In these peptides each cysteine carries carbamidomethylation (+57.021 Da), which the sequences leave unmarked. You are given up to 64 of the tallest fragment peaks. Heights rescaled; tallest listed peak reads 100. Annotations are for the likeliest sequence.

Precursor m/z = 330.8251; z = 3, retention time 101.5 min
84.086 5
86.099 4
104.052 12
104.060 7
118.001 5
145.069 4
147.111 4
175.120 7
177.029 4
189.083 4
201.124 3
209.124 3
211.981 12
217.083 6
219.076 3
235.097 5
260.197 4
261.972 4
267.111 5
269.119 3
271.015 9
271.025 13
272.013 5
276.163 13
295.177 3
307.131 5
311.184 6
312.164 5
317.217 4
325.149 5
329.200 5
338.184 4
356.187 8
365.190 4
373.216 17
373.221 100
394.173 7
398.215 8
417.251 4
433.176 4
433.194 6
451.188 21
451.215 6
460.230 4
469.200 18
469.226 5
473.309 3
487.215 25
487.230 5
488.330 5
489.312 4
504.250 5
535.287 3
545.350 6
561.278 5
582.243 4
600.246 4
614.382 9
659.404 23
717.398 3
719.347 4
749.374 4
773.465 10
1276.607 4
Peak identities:
175.120,y1
276.163,y2
373.221,y3
561.278,y5
749.374,y7
487.215,b6
356.187,y3-NH3
487.230,y4-NH3
469.200,b6-H2O
600.246,b7-H2O
325.149,prec-NH3³⁺
104.052,M immonium
Putative peptide: SGPSTGMPTR [98%]
Formula: C39H67N13O15S | Precursor error: -6.6 ppm | Intensity explained: 40% | Bonds covered: 6 of 9 | Precursor neutral mass: 989.453 Da | Order not shown by the fragments: S1-P3, S4-T5

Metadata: Experimental condition: organism: Helicobacter pylori. The protein sample was treated with trypsin for digestion.